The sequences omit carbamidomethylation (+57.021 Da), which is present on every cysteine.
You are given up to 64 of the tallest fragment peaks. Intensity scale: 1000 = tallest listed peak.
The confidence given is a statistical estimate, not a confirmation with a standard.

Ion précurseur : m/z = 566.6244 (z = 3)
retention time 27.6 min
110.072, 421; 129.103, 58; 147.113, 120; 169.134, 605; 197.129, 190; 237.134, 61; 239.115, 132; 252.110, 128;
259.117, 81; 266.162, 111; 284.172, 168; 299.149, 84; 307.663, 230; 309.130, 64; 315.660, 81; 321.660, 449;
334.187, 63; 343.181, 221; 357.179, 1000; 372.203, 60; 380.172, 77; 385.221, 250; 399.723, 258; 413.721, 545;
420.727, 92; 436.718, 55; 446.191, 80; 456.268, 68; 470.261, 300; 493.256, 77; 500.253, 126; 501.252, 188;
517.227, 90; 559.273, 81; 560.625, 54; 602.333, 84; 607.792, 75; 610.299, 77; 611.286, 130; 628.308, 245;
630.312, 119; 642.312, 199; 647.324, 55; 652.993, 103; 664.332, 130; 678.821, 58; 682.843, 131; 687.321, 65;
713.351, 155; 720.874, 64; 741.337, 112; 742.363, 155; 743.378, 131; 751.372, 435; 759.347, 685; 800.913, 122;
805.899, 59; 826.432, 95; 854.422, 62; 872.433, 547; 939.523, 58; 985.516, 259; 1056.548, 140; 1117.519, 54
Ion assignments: 357.179: b7++, 759.347: y6+, 169.134: a2+, 872.433: y7+, 413.721: b8++, 321.660: b6++, 751.372: y13++, 110.072: imm. H, 470.261: b9++, 985.516: y8+, 385.221: y3+, 628.308: y5+, 642.312: b6+, 197.129: b2+, 501.252: y13+++, 284.172: y2+, 713.351: b7+, 742.363: y13-H2O++, 1056.548: y9+, 239.115: int(TH), 682.843: y12++, 611.286: y5-NH3+, 252.110: int(HN), 500.253: y4+, 800.913: y14++, 147.113: y1+, 741.337: y6-H2O+, 266.162: y2-H2O+, 826.432: b8+, 446.191: int(HNGH), 610.299: y5-H2O+, 309.130: int(HNG), 334.187: b3+, 854.422: y7-H2O+, 237.134: int(VH), 939.523: b9+, 129.103: y1-H2O+, 436.718: y7++, 560.625: precursor-H2O+++
Putative peptide: PVHNGHALLMQDTHK
Confidence in the match: almost certain
Close rivals: none close
Mods: none | Elemental formula: C73H116N24O21S | Matched intensity: 78%

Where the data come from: Species of origin: Homo sapiens. How were the ions fragmented? By HCD.